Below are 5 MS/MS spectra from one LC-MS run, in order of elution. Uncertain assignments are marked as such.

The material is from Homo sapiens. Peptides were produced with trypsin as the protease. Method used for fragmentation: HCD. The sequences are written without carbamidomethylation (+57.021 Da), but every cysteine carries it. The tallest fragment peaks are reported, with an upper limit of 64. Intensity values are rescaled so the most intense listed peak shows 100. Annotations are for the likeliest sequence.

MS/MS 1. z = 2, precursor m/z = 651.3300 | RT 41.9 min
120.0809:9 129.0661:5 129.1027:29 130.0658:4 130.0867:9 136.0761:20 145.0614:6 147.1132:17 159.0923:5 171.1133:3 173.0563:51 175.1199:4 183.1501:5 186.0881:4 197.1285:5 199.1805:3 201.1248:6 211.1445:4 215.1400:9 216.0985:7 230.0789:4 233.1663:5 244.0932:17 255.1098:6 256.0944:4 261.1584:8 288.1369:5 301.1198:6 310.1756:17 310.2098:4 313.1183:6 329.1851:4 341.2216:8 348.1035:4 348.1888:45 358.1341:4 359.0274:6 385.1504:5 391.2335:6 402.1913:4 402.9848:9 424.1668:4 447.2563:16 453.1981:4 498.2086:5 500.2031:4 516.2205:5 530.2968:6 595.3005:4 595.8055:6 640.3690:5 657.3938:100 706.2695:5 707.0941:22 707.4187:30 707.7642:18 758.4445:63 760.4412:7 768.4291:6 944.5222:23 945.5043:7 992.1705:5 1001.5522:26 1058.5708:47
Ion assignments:
- y(1), 147.1132
- y(2), 261.1584
- y(3), 348.1888
- y(4), 447.2563
- y(6), 657.3938
- y(7), 758.4445
- y(8), 944.5222
- y(9), 1001.5522
- y(10), 1058.5708
- b(2), 173.0563
- b(3), 244.0932
- b(4), 301.1198
- b(5), 358.1341
- y(1)-H2O, 129.1027
- y(1)-NH3, 130.0867
- y(6)-NH3, 640.3690
- a(2), 145.0614
- a(3), 216.0985
- int(GA), 129.0661
- int(PL-CO), 183.1501
- int(GAG), 186.0881
- int(PL), 211.1445
- int(WT), 288.1369
- W immonium, 159.0923
Matches:
* DGAGGWTPLVSNK | 99%

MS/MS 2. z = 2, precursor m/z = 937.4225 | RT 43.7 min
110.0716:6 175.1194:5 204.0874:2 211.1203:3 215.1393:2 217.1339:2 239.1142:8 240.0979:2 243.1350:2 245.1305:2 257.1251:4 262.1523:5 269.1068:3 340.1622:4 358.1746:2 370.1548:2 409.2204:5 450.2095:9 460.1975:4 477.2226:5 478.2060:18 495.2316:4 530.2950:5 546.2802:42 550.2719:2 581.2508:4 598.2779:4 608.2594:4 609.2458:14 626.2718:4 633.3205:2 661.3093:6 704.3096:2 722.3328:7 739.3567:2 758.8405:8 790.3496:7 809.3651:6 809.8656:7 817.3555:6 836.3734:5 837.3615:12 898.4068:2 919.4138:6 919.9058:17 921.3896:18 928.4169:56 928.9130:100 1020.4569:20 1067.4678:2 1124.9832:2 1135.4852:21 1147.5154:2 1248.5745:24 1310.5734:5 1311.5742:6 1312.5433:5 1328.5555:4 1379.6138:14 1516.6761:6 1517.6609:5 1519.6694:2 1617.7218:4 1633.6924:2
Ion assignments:
- y(1), 175.1194
- y(2), 262.1523
- y(3), 409.2204
- y(4), 546.2802
- y(5), 661.3093
- y(6), 790.3496
- y(7), 921.3896
- y(8), 1020.4569
- y(9), 1135.4852
- y(10), 1248.5745
- y(11), 1379.6138
- y(12), 1516.6761
- y(12)++, 758.8405
- y(13), 1617.7218
- y(13)++, 809.3651
- b(2), 257.1251
- b(3), 358.1746
- b(4), 495.2316
- b(5), 626.2718
- b(6), 739.3567
- b(11), 1328.5555
- b(2)-H2O, 239.1142
- b(2)-NH3, 240.0979
- b(3)-H2O, 340.1622
- b(4)-NH3, 478.2060
- b(5)-H2O, 608.2594
- b(5)-NH3, 609.2458
- b(6)-NH3, 722.3328
- b(7)-H2O, 836.3734
- b(7)-NH3, 837.3615
- b(9)-NH3, 1067.4678
- a(5), 598.2779
- p-H2O++, 928.4169
- p-NH3++, 928.9130
- int(ML), 245.1305
- int(HM), 269.1068
- int(THM), 370.1548
- H immonium, 110.0716
- y(13)++ isotope, 809.8656
Matches:
* QQTHMLDVMQ[Deamidated]DHFSR | 99%

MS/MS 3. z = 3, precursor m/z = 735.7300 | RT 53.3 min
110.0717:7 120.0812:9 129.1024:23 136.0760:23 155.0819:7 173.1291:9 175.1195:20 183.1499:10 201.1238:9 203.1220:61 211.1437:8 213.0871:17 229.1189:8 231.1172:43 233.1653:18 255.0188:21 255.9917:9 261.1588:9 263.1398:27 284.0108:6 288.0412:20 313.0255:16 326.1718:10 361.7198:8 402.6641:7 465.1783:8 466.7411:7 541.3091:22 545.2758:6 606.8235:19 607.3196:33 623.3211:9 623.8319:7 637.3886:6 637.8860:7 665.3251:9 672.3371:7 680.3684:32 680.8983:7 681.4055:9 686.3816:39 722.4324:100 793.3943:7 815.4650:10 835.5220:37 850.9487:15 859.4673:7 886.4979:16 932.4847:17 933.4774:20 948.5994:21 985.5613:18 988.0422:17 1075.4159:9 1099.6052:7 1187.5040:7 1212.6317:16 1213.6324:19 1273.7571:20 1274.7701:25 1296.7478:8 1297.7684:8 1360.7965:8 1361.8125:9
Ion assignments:
- y(1), 175.1195
- y(6), 722.4324
- y(6)++, 361.7198
- y(7), 835.5220
- y(8), 948.5994
- y(11), 1273.7571
- y(11)++, 637.3886
- y(12), 1360.7965
- y(12)++, 680.8983
- b(2), 231.1172
- a(2), 203.1220
- int(PDI), 326.1718
- H immonium, 110.0717
- y(11)++ isotope, 637.8860
- y(12)++ isotope, 681.4055
- y(11) isotope, 1274.7701
Matches:
* MVIDEQQSPDIILPIHSLR with an M+1 precursor | 70%
* MVIDEQQ[Deamidated]SPDIILPIHSLR | 10%
* MVIDEQ[Deamidated]QSPDIILPIHSLR | 10%

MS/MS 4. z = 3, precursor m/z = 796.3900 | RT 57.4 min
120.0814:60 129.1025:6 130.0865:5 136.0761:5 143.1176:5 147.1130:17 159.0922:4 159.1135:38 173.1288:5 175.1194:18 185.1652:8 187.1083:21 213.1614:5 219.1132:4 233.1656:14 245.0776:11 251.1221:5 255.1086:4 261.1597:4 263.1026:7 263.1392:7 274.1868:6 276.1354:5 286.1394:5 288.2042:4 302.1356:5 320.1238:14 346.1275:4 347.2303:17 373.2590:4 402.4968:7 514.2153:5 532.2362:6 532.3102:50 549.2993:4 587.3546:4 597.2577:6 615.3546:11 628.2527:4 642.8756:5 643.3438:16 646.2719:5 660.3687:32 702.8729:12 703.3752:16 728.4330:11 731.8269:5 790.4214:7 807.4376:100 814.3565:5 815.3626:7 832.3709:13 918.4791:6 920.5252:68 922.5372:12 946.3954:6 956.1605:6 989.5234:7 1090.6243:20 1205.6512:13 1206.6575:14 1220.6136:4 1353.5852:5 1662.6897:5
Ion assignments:
- y(1), 147.1130
- y(3), 347.2303
- y(5), 532.3102
- y(6), 660.3687
- y(7), 807.4376
- y(8), 920.5252
- y(10), 1090.6243
- y(11), 1205.6512
- b(2), 187.1083
- b(3), 302.1356
- b(8), 832.3709
- y(1)-H2O, 129.1025
- y(1)-NH3, 130.0865
- y(6)-NH3, 643.3438
- y(13)-H2O++, 703.3752
- b(5)-H2O, 514.2153
- b(8)-H2O, 814.3565
- a(2), 159.1135
- int(AF), 219.1132
- int(IF-CO), 233.1656
- int(DE), 245.0776
- int(IF), 261.1597
- int(FD), 263.1026
- int(FQ), 276.1354
- int(DGI), 286.1394
- int(FDG), 320.1238
- int(DET), 346.1275
- F immonium, 120.0814
- b(8)-H2O isotope, 815.3626
- y(11) isotope, 1206.6575
Matches:
* SVDETTQAMAFDGIIFQGQSLK with an M+1 precursor | 90%

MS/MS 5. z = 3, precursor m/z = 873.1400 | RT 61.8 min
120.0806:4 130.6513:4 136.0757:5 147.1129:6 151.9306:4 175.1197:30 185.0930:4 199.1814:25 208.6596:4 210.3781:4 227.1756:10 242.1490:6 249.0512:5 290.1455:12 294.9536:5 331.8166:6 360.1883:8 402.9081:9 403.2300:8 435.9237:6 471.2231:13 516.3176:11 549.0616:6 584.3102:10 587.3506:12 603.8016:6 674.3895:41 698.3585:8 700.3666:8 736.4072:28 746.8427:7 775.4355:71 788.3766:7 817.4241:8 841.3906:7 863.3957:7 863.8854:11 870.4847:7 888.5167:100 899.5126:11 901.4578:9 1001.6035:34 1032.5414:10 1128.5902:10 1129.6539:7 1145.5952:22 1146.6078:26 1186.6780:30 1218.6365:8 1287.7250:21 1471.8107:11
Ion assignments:
- y(1), 175.1197
- y(2), 290.1455
- y(3), 403.2300
- y(4), 516.3176
- y(5), 587.3506
- y(6), 674.3895
- y(7), 775.4355
- y(8), 888.5167
- y(9), 1001.6035
- y(10), 1129.6539
- y(11), 1186.6780
- y(12), 1287.7250
- y(14), 1471.8107
- y(14)++, 736.4072
- b(2), 227.1756
- b(8), 817.4241
- b(11), 1145.5952
- a(2), 199.1814
- int(PS), 185.0930
- int(QI), 242.1490
- int(PSTGQ), 471.2231
- F immonium, 120.0806
- b(11) isotope, 1146.6078
Matches:
* IIGGNSQFTINPSTGQIITSALLDR with an M+1 precursor | 90%